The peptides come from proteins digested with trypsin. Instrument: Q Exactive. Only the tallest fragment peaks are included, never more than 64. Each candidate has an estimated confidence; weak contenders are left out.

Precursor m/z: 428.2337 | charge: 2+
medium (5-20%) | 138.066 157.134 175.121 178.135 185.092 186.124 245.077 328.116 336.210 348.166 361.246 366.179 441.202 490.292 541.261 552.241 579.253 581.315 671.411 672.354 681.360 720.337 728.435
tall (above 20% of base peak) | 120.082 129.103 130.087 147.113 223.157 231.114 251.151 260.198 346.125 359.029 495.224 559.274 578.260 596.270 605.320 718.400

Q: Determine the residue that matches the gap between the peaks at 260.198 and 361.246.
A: Gap 101.048: threonine (T), residue mass 101.048.

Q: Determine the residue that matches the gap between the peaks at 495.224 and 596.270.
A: That is a gap of 101.046, so it matches threonine (T) (residue mass 101.048).

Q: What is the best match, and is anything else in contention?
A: HIDETLK
Est. probability: 0.99
Other contenders: none close

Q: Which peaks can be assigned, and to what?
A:
* 129.103 = y1-H2O
* 130.087 = y1-NH3
* 147.113 = y1
* 223.157 = a2
* 245.077 = DE internal
* 251.151 = b2
* 260.198 = y2
* 328.116 = DET-H2O internal
* 346.125 = DET internal
* 348.166 = b3-H2O
* 361.246 = y3
* 366.179 = b3
* 490.292 = y4
* 495.224 = b4
* 578.260 = b5-H2O
* 596.270 = b5
* 605.320 = y5
* 718.400 = y6

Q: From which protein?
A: Peroxiredoxin Q, chloroplastic (PRXQ, Q9LU86), residues 205 to 211 (not unique: other genes encoding it, 2).

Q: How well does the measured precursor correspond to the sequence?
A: The error is +3.6 ppm relative to the theoretical m/z of 428.2322.

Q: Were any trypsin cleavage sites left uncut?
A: No, none.